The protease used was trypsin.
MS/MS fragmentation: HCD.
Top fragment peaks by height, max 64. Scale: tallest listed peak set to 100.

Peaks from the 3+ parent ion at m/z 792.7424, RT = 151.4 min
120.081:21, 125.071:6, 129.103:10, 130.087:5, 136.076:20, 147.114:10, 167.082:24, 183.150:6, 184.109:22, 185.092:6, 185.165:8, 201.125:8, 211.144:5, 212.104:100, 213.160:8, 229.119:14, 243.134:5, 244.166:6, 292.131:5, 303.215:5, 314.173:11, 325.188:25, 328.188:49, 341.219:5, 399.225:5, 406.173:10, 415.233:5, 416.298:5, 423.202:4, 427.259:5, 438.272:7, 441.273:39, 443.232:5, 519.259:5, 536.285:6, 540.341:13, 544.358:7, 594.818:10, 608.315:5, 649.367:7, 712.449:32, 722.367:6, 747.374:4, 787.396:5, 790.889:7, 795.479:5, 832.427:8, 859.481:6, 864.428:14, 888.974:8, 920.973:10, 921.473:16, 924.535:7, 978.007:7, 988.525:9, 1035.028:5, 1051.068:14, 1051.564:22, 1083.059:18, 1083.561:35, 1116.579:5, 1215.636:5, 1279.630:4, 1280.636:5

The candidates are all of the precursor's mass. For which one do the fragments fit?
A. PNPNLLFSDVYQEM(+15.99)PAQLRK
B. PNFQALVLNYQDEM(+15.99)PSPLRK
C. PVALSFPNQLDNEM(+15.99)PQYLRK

A, which is PNPNLLFSDVYQEM(+15.99)PAQLRK. Matched b and y ions stand at 17 for A, 5 for B and 3 for C.

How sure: near certain
Annotation: 147.114 [y1 +K], 303.215 [y2 +R], 416.298 [y3 +L], 544.358 [y4 +Q], 712.449 [y6 +PA], 859.481 [y7 +M(+15.99)], 988.525 [y8 +E], 1116.579 [y9 +Q], 747.374 [y12++ +DVY], 790.889 [y13++ +S], 864.428 [y14++ +F], 920.973 [y15++ +L], 1083.059 [y18++ +PNL], 212.104 [b2 +PN], 423.202 [b4 +PN], 536.285 [b5 +L], 649.367 [b6 +L], 129.103 [y1-H2O], 130.087 [y1-NH3], 832.427 [y14-CH4SO++], 888.974 [y15-CH4SO++], 292.131 [b3-NH3], 406.173 [b4-NH3], 519.259 [b5-NH3], 184.109 [a2], 325.188 [int(PNL)], 341.219 [int(NLL)], 438.272 [int(PNLL)], 120.081 [immonium F], 136.076 [immonium Y], 921.473 [y15++ M+1], 1083.561 [y18++ M+1]